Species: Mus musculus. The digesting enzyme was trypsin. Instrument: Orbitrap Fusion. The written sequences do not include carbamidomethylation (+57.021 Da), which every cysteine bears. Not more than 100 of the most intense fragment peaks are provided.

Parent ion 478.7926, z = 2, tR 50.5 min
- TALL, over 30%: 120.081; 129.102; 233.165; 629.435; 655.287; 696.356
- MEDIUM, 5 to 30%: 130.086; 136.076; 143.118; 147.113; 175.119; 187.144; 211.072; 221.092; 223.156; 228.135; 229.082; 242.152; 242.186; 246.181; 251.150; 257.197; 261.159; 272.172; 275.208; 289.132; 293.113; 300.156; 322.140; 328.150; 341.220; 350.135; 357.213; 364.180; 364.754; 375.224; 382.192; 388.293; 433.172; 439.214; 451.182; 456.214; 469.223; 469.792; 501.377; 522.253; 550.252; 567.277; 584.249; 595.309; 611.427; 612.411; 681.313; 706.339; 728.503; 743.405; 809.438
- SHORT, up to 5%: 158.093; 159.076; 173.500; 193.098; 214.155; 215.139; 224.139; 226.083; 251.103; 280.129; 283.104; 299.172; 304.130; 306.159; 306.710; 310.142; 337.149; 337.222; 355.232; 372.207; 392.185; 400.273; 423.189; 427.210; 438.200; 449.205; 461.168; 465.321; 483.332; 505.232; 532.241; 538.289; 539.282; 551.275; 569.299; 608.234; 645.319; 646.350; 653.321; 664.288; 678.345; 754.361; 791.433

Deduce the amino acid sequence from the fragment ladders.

The precursor appears at m/z 478.7926 with charge 2+; its neutral mass is 955.571 Da.

y ladder from the C-terminus, baseline water + proton = 19.018:
y1 147.113: +128.095 = K
y2 275.208: +128.095 = K
y3 388.293: +113.085 = L/I
y4 501.377: +113.084 = L/I
y5 629.435: +128.058 = Q
y6 728.503: +99.068 = V
Interval from the last y ion to the full peptide (MH+): 228.07 = possibly M + P, or N + N (order not shown)

b series, N-terminal end first, starting from the mass of a proton (1.007):
b2 229.082: +228.075 = possibly M + P, or N + N (order not shown)
b3 328.150: +99.068 = V
b4 456.214: +128.064 = Q
b5 569.299: +113.085 = L/I
Between the last b ion and the whole peptide (MH+ - H2O): 369.27 = unidentified residues

These steps get as far as [228.075]VQLLKK, leaving the gaps open. L is written for L/I.

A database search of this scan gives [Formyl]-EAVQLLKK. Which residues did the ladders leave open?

- [Formyl]-EA: calculated 228.075, observed 228.075
The whole peptide comes to 955.570 Da, against 955.571 measured.

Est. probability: 85%
Marked peaks:
129.102 → y1-H2O
130.086 → y1-NH3
147.113 → y1
211.072 → b2-H2O
229.082 → b2
257.197 → y2-H2O
275.208 → y2
299.172 → int AVQ
300.156 → a3
306.710 → y5-NH3^2+
310.142 → b3-H2O
328.150 → b3
341.220 → int VQL
355.232 → int QLL
364.754 → y6^2+
388.293 → y3
400.273 → y7^2+
438.200 → b4-H2O
456.214 → b4
469.792 → p-H2O^2+
483.332 → int QLLK
501.377 → y4
569.299 → b5
612.411 → y5-NH3
629.435 → y5
728.503 → y6